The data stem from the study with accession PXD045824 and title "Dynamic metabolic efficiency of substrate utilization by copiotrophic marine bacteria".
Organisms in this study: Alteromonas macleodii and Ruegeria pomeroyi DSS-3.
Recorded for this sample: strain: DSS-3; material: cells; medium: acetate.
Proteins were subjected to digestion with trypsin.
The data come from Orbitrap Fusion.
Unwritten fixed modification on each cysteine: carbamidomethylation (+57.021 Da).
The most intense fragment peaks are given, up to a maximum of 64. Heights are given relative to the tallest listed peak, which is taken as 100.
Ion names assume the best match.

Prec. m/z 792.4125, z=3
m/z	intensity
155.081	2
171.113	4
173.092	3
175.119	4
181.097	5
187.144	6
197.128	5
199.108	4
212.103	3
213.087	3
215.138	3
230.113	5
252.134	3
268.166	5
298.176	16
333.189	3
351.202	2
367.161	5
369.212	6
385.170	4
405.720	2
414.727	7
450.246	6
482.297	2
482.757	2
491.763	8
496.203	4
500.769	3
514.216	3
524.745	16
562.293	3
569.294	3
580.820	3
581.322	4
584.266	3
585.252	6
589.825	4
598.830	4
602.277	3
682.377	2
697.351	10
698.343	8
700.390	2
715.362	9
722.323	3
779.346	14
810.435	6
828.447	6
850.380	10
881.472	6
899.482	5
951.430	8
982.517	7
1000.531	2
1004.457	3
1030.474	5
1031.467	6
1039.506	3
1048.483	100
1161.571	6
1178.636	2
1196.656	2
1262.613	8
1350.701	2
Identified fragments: 155.081 is int TA-H2O, 171.113 is int PT-CO, 173.092 is int TA, 175.119 is y1+, 181.097 is int PT-H2O, 187.144 is int TL-CO, 197.128 is int TL-H2O, 199.108 is int PT, 212.103 is b2-H2O+, 213.087 is b2-NH3+, 215.138 is int TL, 230.113 is b2+, 333.189 is y3+, 385.170 is b4-NH3+, 514.216 is b5-NH3+, 524.745 is y10++, 562.293 is y5+, 584.266 is b6-H2O+, 585.252 is b6-NH3+, 602.277 is b6+, 697.351 is b7-H2O+, 715.362 is b7+, 722.323 is y6+, 779.346 is y7+, 810.435 is b8-H2O+, 828.447 is b8+, 850.380 is y8+, 881.472 is b9-H2O+, 899.482 is b9+, 951.430 is y9+, 982.517 is b10-H2O+, 1000.531 is b10+, 1030.474 is y10-H2O+, 1048.483 is y10+, 1161.571 is y11+, 1196.656 is b12-H2O+, 1262.613 is y12+
First choice: QTATEALLATLTLPTAGCTQSAR - 0.99
Modifications: only the fixed ones; Error: -0.2 ppm; Matched intensity: 72%; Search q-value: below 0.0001; Organism: Ruegeria pomeroyi; Order taken from the database: Q1-T2, A3-A6, T19-Q20, S21-A22